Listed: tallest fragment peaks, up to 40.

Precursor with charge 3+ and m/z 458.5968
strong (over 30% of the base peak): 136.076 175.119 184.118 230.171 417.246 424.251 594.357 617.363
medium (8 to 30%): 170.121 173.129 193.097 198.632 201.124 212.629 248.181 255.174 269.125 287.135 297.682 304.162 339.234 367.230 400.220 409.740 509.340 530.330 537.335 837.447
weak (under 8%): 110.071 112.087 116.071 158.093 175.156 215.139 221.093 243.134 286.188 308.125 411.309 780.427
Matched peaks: {"175.119": "y1 +R", "304.162": "y2 +E", "417.246": "y3 +L", "530.330": "y4 +L", "617.363": "y5 +S", "780.427": "y6 +Y", "837.447": "y7 +G", "367.230": "b1 +(+229.16)-H", "184.118": "b1++", "424.251": "b2 +G", "212.629": "b2++", "537.335": "b3 +L", "594.357": "b4 +G", "297.682": "b4++", "158.093": "y1-NH3", "287.135": "y2-NH3", "400.220": "y3-NH3", "339.234": "a1", "509.340": "a3", "173.129": "int. SL-CO", "193.097": "int. GY-CO", "201.124": "int. SL", "215.139": "int. LE-CO", "221.093": "int. GY", "243.134": "int. LE", "308.125": "int. GYS", "110.071": "imm. H", "112.087": "imm. R-NH3", "136.076": "imm. Y", "230.171": "cleaved tag"}
Leading candidate: (+229.16)-HGLGYSLLER
Probability correct: 0.99
Not ruled out: n/a
PTMs: a TMT 6/10/11-plex tag on the N-terminus | Molecular formula: C59[13C]4H101N16[15N]O17 | Calculated mass: 1372.7666 Da | Matched intensity: 85% | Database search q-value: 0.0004 | Protein match: Putative helicase MOV-10 (Mov10, P23249) | Location: 697-706 | Taxon: Mus musculus | Order taken from the database: none

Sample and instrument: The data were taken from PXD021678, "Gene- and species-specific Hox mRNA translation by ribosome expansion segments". organism=Mus musculus. The study asks how a stem-loop in the 5' UTR of mouse Hoxa9 mRNA recruits ribosomes through rRNA expansion segment ES9S. RNA-protein complexes were pulled down with 4xS1m-aptamer fusion RNAs (Hoxa9 elements P3 and P4 in C3H/10T1/2 cell lysate; Hoxa9 IRES180 and an unrelated viral IRES in E11.5 embryo lysate) against an aptamer-only control, and quantified by TMT 6plex. Digested with trypsin. Run on LTQ Orbitrap Elite, fragmented with HCD.